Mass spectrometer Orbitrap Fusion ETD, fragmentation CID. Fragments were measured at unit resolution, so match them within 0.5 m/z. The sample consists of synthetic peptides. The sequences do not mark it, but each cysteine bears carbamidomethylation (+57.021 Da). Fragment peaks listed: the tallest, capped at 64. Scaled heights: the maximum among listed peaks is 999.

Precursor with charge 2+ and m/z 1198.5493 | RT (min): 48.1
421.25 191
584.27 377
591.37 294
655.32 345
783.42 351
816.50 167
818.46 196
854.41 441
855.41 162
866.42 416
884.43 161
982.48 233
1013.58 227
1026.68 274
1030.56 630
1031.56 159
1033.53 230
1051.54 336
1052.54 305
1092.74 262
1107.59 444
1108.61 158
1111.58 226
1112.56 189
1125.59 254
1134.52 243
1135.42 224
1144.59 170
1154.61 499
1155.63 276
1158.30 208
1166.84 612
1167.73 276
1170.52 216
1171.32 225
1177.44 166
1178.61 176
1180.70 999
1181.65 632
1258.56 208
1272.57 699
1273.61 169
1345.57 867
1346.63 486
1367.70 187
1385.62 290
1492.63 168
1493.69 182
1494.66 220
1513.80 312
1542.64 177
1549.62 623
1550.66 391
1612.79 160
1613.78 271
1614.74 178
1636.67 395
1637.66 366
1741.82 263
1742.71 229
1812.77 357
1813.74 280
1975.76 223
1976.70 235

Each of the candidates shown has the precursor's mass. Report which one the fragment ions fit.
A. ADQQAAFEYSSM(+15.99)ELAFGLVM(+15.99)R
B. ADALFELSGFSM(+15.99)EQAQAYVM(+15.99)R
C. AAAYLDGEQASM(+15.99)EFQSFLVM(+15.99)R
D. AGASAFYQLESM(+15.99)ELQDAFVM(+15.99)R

Answer: B

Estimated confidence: almost certain, 99%
Assigned peaks:
m/z 421.25: y(3)
m/z 584.27: y(4)
m/z 655.32: y(5)
m/z 783.42: y(6)
m/z 854.41: y(7)
m/z 855.41: y(7) iso1
m/z 982.48: y(8)
m/z 1013.58: y(17)^2
m/z 1033.53: b(10)-18
m/z 1051.54: b(10)
m/z 1111.58: y(9)
m/z 1112.56: y(9) iso1
m/z 1258.56: y(10)
m/z 1345.57: y(11)
m/z 1346.63: y(11) iso1
m/z 1492.63: y(12)
m/z 1493.69: y(12) iso1
m/z 1542.64: b(14)
m/z 1549.62: y(13)
m/z 1550.66: y(13) iso1
m/z 1613.78: b(15)
m/z 1614.74: b(15) iso1
m/z 1636.67: y(14)
m/z 1637.66: y(14) iso1
m/z 1741.82: b(16)
m/z 1742.71: b(16) iso1
m/z 1812.77: b(17)
m/z 1813.74: b(17) iso1
m/z 1975.76: b(18)
m/z 1976.70: b(18) iso1